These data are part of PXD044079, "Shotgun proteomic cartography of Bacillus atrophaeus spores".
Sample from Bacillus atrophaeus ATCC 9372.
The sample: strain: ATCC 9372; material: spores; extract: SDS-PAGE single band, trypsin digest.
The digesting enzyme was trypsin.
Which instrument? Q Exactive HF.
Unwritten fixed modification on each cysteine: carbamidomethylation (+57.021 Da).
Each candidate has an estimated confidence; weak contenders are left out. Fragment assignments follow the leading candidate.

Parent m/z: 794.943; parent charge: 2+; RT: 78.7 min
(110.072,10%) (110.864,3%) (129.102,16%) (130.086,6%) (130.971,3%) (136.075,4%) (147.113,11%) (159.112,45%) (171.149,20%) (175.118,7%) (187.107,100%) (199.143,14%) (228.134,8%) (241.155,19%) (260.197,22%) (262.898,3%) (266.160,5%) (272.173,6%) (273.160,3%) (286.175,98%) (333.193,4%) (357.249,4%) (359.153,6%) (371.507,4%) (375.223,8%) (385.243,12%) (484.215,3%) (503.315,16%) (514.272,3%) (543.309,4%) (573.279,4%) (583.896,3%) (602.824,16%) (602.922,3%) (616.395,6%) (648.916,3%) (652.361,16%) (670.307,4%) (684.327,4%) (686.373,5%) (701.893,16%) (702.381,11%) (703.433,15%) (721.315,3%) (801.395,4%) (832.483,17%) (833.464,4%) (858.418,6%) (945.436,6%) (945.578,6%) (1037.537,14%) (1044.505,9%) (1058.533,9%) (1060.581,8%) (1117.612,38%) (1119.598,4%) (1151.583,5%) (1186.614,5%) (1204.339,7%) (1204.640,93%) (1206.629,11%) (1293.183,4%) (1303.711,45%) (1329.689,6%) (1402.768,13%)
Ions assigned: y1-18 at 129.102 | y1-17 at 130.086 | y1 at 147.113 | a2 at 159.112 | internal VV-28 at 171.149 | b2 at 187.107 | internal VV at 199.143 | y2 at 260.197 | b3 at 286.175 | a4 at 357.249 | internal VSGD at 359.153 | y3 at 375.223 | b4 at 385.243 | y4 at 503.315 | y11^2+ at 602.824 | y5 at 616.395 | y12^2+ at 652.361 | y13^2+ at 701.893 | y6 at 703.433 | y7 at 832.483 | y9 at 1060.581 | y10 at 1117.612 | y11 at 1204.640 | y12 at 1303.711 | b13 at 1329.689 | y13 at 1402.768
Call: SVVVSGDIESIKDLK
Assignment confidence: 0.99
Other candidates: none close
Mods: none | Chemical formula: C69H121N17O25 | Matched intensity: 75% | Bond coverage: 12 of 14